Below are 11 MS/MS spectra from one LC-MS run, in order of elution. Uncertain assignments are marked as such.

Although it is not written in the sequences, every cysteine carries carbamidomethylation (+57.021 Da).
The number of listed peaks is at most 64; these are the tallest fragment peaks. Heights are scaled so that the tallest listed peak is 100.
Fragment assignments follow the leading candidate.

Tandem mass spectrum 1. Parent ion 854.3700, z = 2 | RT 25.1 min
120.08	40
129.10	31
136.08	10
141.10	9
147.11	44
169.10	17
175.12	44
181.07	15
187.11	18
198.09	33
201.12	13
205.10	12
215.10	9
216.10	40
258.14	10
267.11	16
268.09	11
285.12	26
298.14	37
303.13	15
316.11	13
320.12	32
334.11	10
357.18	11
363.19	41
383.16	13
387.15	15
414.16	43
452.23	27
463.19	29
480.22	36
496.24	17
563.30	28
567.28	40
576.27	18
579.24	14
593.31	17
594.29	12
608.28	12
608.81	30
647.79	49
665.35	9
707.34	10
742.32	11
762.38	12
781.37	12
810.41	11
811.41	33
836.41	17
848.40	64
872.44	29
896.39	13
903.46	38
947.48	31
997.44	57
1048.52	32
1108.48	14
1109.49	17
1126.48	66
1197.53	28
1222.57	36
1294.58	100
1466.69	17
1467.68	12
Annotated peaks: {"129.10": "y1-H2O", "147.11": "y1", "258.14": "y2-H2O", "268.09": "b3-H2O", "285.12": "int SSQ-H2O", "298.14": "int PAE", "303.13": "int SSQ", "334.11": "int DSM", "363.19": "y3", "414.16": "b4", "563.30": "y5", "647.79": "y12²⁺", "781.37": "y7", "896.39": "y8", "997.44": "y9", "1108.48": "y10-H2O", "1109.49": "y10-H2O iso1", "1126.48": "y10", "1197.53": "y11", "1294.58": "y12"}
Hits: {"[Gln->pyro-Glu]-QSSQPAETDSMSLSEK": "99%"}
Protein's organism: Homo sapiens; Precursor neutral mass: 1706.725 Da; Residues whose order the peaks leave open: Q1-Q4, S10-M11, S12-L13, S14-E15

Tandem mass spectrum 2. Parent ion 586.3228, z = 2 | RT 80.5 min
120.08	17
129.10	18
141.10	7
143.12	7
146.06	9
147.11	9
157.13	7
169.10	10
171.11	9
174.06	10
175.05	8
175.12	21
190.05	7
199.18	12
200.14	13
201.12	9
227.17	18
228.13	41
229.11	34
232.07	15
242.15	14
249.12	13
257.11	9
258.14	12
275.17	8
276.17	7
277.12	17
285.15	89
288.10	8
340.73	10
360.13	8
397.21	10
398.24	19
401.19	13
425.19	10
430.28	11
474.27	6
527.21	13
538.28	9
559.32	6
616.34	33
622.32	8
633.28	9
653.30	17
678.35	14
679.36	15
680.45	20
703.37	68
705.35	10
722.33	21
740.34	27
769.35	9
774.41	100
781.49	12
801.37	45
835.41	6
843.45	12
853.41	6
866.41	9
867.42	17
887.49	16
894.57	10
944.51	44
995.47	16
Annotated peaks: {"143.12": "int LG-CO", "171.11": "int LG", "175.12": "y1", "200.14": "a2", "228.13": "b2", "242.15": "int GLA", "285.15": "b3", "398.24": "b4", "430.28": "y4", "559.32": "y5", "616.34": "y6", "703.37": "y7", "774.41": "y8", "887.49": "y9", "944.51": "y10"}
Hits: {"[Carbamyl]-ALGLASGELAAR": "99%"}
Protein's organism: Homo sapiens; Precursor neutral mass: 1170.631 Da; Residues whose order the peaks leave open: A1-L2, L9-A11

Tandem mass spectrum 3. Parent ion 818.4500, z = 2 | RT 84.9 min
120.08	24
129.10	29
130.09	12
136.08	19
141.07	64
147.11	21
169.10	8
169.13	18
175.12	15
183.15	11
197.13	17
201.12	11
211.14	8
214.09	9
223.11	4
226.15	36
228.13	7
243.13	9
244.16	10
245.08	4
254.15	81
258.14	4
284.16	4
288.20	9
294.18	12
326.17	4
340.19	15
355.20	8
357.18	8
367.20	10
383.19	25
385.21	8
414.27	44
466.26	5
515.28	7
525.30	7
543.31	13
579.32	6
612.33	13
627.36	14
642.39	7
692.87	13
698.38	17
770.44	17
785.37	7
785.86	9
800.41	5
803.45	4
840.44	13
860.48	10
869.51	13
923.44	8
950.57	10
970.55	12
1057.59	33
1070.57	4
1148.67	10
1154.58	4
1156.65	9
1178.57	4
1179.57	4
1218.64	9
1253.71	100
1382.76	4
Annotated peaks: {"129.10": "y1-H2O", "130.09": "y1-NH3", "141.07": "b1", "147.11": "y1", "169.10": "int PA", "169.13": "int PV-CO", "197.13": "int PV", "201.12": "int TV", "226.15": "a2", "228.13": "int VQ", "243.13": "int LE", "254.15": "b2", "284.16": "int PVS", "326.17": "int EPV", "340.19": "int LEP", "355.20": "a3", "357.18": "int QVE", "383.19": "b3", "385.21": "int PVST", "414.27": "y4", "525.30": "y5-H2O", "543.31": "y5", "579.32": "b5", "612.33": "int PVSTVQ", "627.36": "y12²⁺", "642.39": "y6", "770.44": "y7", "869.51": "y8", "970.55": "y9", "1057.59": "y10", "1156.65": "y11", "1253.71": "y12"}
Hits: {"[Carbamyl]-PLEPVSTVQVEPAVK": "99%"}
Protein's organism: Homo sapiens; Precursor neutral mass: 1634.885 Da; Residues whose order the peaks leave open: P12-V14

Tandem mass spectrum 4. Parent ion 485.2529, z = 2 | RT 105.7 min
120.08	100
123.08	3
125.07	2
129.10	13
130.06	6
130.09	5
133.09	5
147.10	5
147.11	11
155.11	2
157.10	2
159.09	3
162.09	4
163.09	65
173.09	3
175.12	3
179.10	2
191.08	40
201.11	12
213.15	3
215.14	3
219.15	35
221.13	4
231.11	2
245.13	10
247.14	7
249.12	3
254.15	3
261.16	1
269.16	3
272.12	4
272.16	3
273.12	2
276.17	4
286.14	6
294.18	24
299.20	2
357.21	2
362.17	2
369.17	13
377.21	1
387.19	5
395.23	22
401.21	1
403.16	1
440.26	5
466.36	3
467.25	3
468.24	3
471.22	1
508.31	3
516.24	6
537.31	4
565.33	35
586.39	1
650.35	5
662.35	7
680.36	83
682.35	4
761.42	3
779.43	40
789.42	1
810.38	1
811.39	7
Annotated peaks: {"120.08": "Imm-F", "129.10": "y1-H2O", "130.09": "y1-NH3", "147.11": "y1", "163.09": "a1", "191.08": "b1", "215.14": "int LT", "221.13": "int TF-CO", "231.11": "int TF-H2O", "249.12": "int TF", "254.15": "int GLT-H2O", "272.12": "int VDG", "272.16": "int GLT", "276.17": "y2-H2O", "286.14": "int DGL", "294.18": "y2", "377.21": "y3-H2O", "387.19": "int DGLT", "395.23": "y3", "508.31": "y4", "565.33": "y5", "662.35": "y6-H2O", "680.36": "y6", "761.42": "y7-H2O", "779.43": "y7"}
Hits: {"[Carbamyl]-FVDGLTFK": "99%"}
Protein's organism: Homo sapiens; Precursor neutral mass: 968.491 Da; Residues whose order the peaks leave open: none

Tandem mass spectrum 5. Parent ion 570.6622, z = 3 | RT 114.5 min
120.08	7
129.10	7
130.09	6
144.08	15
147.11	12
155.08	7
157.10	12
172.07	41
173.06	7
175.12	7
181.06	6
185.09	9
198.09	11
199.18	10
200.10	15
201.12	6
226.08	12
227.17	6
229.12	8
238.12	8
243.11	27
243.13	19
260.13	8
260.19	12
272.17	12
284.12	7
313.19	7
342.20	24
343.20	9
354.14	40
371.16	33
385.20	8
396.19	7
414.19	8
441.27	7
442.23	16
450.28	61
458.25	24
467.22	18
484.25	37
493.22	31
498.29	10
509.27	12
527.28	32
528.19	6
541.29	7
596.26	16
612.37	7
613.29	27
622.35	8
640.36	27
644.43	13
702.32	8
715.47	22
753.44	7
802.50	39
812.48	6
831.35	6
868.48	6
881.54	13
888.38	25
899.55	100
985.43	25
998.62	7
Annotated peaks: {"129.10": "y1-H2O", "130.09": "y1-NH3", "144.08": "a1", "147.11": "y1", "157.10": "int PS-CO", "172.07": "b1", "185.09": "int PS", "199.18": "int LI-CO", "200.10": "int AQ", "201.12": "int EV-CO", "226.08": "b2-NH3", "227.17": "int LI", "229.12": "int EV", "243.11": "b2", "243.13": "int IE", "260.19": "y2", "313.19": "int AQI", "342.20": "int IEV", "354.14": "b3-NH3", "371.16": "b3", "414.19": "int PSASA", "441.27": "y9-H2O²⁺", "442.23": "int AQIE", "450.28": "y9²⁺", "467.22": "b4-NH3", "484.25": "b4", "527.28": "int PSASAL", "596.26": "b5-NH3", "613.29": "b5", "644.43": "y6", "715.47": "y7", "802.50": "y8", "881.54": "y9-H2O", "899.55": "y9", "998.62": "y10"}
Hits: {"[Carbamyl]-QAQIEVVPSASALIIK": "99%"}
Protein's organism: Homo sapiens; Precursor neutral mass: 1708.965 Da; Residues whose order the peaks leave open: S11-I14

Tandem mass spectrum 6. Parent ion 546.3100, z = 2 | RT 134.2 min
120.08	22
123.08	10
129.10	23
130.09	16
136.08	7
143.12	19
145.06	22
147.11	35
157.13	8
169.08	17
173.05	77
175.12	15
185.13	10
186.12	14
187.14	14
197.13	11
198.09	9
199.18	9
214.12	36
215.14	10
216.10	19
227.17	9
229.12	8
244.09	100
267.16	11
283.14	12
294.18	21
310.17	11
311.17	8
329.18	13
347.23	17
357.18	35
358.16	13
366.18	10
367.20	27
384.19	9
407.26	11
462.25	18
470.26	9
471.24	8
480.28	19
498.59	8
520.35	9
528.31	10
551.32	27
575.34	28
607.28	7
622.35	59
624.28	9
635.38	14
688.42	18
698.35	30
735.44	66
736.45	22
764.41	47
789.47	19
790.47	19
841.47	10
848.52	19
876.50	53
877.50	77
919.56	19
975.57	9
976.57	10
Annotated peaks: {"129.10": "y1-H2O", "130.09": "y1-NH3", "136.08": "Imm-Y", "145.06": "a1", "147.11": "y1", "157.13": "int AL-CO", "173.05": "b1", "185.13": "int AL", "199.18": "int LL-CO", "216.10": "a2", "227.17": "int LL", "244.09": "b2", "310.17": "y2", "329.18": "a3", "357.18": "b3", "367.20": "y3", "470.26": "b4", "480.28": "y4", "551.32": "y5", "622.35": "y6", "735.44": "y7", "848.52": "y8", "919.56": "y9"}
Hits: {"[Carbamyl]-EALLAALGYK": "90%"}
Protein's organism: Homo sapiens; Precursor neutral mass: 1090.605 Da; Residues whose order the peaks leave open: none

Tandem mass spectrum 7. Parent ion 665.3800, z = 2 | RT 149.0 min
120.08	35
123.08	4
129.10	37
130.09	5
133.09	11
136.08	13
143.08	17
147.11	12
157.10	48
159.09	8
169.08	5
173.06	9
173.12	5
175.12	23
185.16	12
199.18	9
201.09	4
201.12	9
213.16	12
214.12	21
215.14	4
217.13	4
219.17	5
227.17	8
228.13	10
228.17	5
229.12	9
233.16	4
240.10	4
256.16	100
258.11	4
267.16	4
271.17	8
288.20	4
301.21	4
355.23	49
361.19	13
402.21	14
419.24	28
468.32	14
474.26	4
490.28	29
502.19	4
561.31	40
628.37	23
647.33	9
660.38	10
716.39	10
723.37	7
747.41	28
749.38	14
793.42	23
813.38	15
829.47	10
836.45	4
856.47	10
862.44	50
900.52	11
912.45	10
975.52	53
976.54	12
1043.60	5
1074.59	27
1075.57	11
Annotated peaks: {"120.08": "Imm-F", "129.10": "a1", "143.08": "int AA", "157.10": "b1", "175.12": "y1", "185.16": "int VI-CO", "201.12": "int ID-CO", "213.16": "int VI", "228.17": "a2", "229.12": "int ID", "256.16": "b2", "355.23": "b3", "402.21": "y3-NH3", "419.24": "y3", "468.32": "b4", "490.28": "y4", "561.31": "y5", "660.38": "y6", "747.41": "y7", "862.44": "y8", "975.52": "y9", "1074.59": "y10"}
Hits: {"[Carbamyl]-LVVIDSVAAPFR": "99%"}
Protein's organism: Homo sapiens; Precursor neutral mass: 1328.745 Da; Residues whose order the peaks leave open: P10-F11

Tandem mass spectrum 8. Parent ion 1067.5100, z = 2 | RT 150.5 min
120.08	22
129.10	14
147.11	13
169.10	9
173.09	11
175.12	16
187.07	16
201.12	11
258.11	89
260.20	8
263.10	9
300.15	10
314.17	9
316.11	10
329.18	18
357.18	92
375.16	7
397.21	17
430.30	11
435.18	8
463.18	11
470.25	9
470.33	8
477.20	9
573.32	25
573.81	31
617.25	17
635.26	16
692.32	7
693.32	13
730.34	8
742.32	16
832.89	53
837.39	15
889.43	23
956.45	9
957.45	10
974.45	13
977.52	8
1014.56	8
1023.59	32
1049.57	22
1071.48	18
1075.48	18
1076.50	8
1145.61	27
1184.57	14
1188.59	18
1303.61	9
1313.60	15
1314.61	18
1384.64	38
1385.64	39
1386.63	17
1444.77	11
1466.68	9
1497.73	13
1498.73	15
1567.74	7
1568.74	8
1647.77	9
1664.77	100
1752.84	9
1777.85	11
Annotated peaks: {"175.12": "y1", "258.11": "b2", "314.17": "int LEA", "329.18": "a3", "357.18": "b3", "470.25": "b4", "477.20": "int PTYD", "832.89": "y14²⁺", "837.39": "y7", "889.43": "y15²⁺", "956.45": "y8-H2O", "957.45": "y8-H2O iso1", "974.45": "y8", "1075.48": "y9", "1188.59": "y10", "1303.61": "y11", "1466.68": "y12", "1567.74": "y13", "1568.74": "y13 iso1", "1664.77": "y14", "1777.85": "y15"}
Hits: {"[Carbamyl]-DVVLPTYDITHSMLEAMR": "99%"}
Protein's organism: Homo sapiens; Precursor neutral mass: 2133.005 Da; Residues whose order the peaks leave open: D1-V2, S12-M17

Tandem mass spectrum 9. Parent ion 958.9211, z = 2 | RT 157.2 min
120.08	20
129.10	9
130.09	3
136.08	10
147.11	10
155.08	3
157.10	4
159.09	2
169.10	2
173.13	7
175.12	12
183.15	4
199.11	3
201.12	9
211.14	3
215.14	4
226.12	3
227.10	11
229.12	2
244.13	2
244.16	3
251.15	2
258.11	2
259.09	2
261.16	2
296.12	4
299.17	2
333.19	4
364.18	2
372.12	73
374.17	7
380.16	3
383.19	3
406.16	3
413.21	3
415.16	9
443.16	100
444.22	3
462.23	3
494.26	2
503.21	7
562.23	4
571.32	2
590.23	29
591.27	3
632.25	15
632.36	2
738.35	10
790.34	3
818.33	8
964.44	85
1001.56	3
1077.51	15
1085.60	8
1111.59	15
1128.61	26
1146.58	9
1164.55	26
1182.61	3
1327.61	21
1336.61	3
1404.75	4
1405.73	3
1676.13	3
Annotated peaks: {"120.08": "Imm-F", "129.10": "y1-H2O", "130.09": "y1-NH3", "136.08": "Imm-Y", "147.11": "y1", "159.09": "Imm-W", "173.13": "int SL-CO", "183.15": "int LP-CO", "199.11": "int PE-CO", "201.12": "int SL", "211.14": "int LP", "227.10": "int PE", "259.09": "int EE", "333.19": "y2", "372.12": "b3", "374.17": "int PEF", "406.16": "int EFE", "415.16": "a4", "443.16": "b4", "444.22": "y3-H2O", "462.23": "y3", "503.21": "int PEFE", "562.23": "a5", "590.23": "b5", "591.27": "y4", "818.33": "int PEFEEW", "964.44": "y7", "1077.51": "y8", "1164.55": "y9", "1327.61": "y10"}
Hits: {"[Gln->pyro-Glu]-QEMAFYSLPEFEEWK": "99%"}
Protein's organism: Homo sapiens; Precursor neutral mass: 1915.828 Da; Residues whose order the peaks leave open: Q1-M3, P9-F11

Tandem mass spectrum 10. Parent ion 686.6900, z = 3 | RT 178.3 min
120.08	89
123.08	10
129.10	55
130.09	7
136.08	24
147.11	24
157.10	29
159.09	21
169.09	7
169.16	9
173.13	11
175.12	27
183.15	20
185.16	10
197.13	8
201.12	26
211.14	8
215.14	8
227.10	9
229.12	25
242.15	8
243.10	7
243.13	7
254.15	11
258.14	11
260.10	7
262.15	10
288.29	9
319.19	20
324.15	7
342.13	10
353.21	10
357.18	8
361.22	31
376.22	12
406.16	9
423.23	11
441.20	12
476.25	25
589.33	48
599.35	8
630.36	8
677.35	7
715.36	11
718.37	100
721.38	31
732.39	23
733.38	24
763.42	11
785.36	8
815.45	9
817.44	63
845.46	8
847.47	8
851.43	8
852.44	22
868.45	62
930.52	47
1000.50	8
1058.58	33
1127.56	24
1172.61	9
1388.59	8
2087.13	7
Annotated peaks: {"120.08": "Imm-F", "175.12": "y1", "183.15": "a2", "201.12": "int EV-CO", "211.14": "b2", "215.14": "int EL-CO", "227.10": "int PE", "229.12": "int EV", "242.15": "int QL", "243.13": "int EL", "260.10": "int MQ", "262.15": "y2", "324.15": "int PPE", "361.22": "y3", "476.25": "y4", "589.33": "y5", "718.37": "y6", "721.38": "b7", "817.44": "y7", "851.43": "b8-NH3", "852.44": "b8-NH3 iso1", "868.45": "b8", "930.52": "y8", "1058.58": "y9", "1127.56": "b10"}
Hits: {"LPPEVANFMQLVELDVSR at M+1": "90%"}
Protein's organism: Homo sapiens; Precursor neutral mass: 2057.048 Da (M+1 peak); Residues whose order the peaks leave open: L1-P2, P3-N7

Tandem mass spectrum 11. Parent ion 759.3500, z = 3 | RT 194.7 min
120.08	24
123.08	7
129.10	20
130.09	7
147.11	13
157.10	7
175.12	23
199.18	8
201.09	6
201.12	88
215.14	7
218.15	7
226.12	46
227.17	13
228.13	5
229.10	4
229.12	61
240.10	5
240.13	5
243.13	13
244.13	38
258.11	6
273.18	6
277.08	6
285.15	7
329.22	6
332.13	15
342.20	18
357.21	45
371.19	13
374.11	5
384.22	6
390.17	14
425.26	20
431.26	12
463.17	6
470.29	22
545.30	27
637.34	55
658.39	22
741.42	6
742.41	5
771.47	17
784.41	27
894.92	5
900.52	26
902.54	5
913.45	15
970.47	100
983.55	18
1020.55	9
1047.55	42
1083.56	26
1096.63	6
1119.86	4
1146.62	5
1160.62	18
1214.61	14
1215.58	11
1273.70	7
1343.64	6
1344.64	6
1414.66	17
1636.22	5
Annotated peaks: {"120.08": "Imm-F", "175.12": "y1", "199.18": "int LL-CO", "201.09": "int AE", "201.12": "a2", "215.14": "int LE-CO", "227.17": "int LL", "229.12": "b2", "243.13": "int LE", "332.13": "int MAE", "342.20": "b3", "425.26": "y3", "463.17": "int Q[Deamidated]MMA", "637.34": "y5", "784.41": "y6", "913.45": "y7", "970.47": "y8", "1083.56": "y9", "1214.61": "y10", "1343.64": "y11", "1344.64": "y11 iso1", "1414.66": "y12"}
Hits: {"DLLEQ[Deamidated]MMAEMIGEFPDLHR": "50%", "DLLEQMMAEMIGEFPDLHR at M+1": "50%"}
Protein's organism: Homo sapiens; Precursor neutral mass: 2275.028 Da

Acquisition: The sample was obtained from Homo sapiens. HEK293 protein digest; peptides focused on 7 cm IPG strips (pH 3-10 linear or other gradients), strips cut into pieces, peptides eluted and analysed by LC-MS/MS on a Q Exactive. Sample details: run type: fraction series; strain: HEK293; material: cells; dose: 1 mg peptide; fraction: 01. Cleaved with trypsin. The fragments were produced by HCD.